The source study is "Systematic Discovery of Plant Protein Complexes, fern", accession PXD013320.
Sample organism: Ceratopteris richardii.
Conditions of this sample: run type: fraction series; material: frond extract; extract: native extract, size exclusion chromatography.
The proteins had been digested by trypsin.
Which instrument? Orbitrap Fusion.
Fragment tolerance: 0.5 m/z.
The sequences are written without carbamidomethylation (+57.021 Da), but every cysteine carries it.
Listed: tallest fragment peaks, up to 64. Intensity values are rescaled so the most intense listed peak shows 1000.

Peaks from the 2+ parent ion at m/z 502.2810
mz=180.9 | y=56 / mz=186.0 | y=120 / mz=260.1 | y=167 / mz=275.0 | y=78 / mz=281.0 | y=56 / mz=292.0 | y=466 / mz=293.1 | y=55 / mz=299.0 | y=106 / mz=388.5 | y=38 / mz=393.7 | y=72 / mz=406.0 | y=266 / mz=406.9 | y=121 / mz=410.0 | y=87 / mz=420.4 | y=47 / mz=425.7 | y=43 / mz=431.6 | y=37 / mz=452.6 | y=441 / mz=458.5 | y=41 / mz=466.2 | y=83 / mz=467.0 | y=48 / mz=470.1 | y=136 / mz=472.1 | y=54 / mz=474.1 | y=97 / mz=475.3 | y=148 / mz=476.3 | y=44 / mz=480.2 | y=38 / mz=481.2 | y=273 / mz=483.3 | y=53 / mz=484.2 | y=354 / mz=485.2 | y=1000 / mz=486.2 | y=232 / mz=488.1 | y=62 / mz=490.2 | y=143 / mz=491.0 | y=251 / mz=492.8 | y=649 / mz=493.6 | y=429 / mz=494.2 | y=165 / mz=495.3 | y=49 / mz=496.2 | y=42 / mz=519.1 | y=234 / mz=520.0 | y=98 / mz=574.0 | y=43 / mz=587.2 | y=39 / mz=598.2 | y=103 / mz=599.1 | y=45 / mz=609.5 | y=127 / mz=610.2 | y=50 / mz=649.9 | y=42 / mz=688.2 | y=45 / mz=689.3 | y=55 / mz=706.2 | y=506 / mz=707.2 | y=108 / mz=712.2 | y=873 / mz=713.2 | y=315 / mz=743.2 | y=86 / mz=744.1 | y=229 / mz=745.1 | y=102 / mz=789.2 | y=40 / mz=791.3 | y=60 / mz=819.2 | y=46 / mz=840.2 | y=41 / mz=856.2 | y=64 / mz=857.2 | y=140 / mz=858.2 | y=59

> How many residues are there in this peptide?
The peptide has 8 residues.

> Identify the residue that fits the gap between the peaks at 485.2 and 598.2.
A residue mass of 113.1, that of leucine or isoleucine (L/I), matches the observed gap of 113.0.

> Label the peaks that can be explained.
y2 +IK = 260.1, y4 +PQ = 485.2, y5 +I = 598.2, y6 +N = 712.2, b2 +YQ = 292.0, b3 +N = 406.0, b4 +I = 519.1, b6 +PQ = 744.1, b7 +I = 857.2, b2-NH3 = 275.0, precursor-H2O^2 = 492.8, y4+i = 486.2, b4+i = 520.0, y6+i = 713.2, b6+i = 745.1, b7+i = 858.2

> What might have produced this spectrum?
* YQNIPQIK - 99%

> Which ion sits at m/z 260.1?
The signal at m/z 260.1 is annotated y2: the last 2 residues (IK), charge 1+.

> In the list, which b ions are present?
b2, b3, b4, b6 and b7.

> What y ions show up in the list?
y2, y4, y5 and y6.

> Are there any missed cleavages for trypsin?
Zero.